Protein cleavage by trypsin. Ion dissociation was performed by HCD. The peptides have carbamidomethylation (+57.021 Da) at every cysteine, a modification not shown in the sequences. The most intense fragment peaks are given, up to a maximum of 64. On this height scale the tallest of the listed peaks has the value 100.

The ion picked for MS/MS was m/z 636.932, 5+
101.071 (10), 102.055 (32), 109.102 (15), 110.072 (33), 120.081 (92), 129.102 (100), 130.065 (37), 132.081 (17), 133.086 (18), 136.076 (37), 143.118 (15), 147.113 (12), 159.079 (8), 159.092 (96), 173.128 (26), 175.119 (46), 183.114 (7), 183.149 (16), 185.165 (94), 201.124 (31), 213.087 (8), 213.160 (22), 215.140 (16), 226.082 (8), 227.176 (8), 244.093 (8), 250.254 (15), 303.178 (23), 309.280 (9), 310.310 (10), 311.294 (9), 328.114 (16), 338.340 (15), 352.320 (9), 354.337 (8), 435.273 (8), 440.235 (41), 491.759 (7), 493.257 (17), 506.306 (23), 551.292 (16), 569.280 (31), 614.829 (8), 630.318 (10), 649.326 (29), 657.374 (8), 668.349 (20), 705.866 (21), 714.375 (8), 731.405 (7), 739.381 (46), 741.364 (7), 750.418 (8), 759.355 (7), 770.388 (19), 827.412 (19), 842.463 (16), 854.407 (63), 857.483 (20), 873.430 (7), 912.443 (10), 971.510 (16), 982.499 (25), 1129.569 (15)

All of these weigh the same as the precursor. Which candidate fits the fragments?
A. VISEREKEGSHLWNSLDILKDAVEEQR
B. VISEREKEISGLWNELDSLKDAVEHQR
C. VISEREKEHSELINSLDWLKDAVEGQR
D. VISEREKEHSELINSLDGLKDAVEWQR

B. Matched b and y ions per candidate: 6 for A, 18 for B, 6 for C and 6 for D.

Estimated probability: 0.99
Peak identities: 101.071 (immonium Q); 102.055 (immonium E); 110.072 (immonium H); 159.092 (immonium W); 173.128 (internal-IS-CO); 175.119 (y1); 183.114 (internal-IS-H2O); 185.165 (a2); 201.124 (internal-IS); 213.160 (b2); 226.082 (internal-NE-H2O); 244.093 (internal-NE); 303.178 (y2); 440.235 (y3); 491.759 (y8 2+); 569.280 (y4); 614.829 (b11 2+); 649.326 (y11 2+); 668.349 (y5); 705.866 (y12 2+); 714.375 (b6); 739.381 (y6); 770.388 (y13 2+); 827.412 (y14 2+); 842.463 (b7); 854.407 (y7); 971.510 (b8); 982.499 (y8)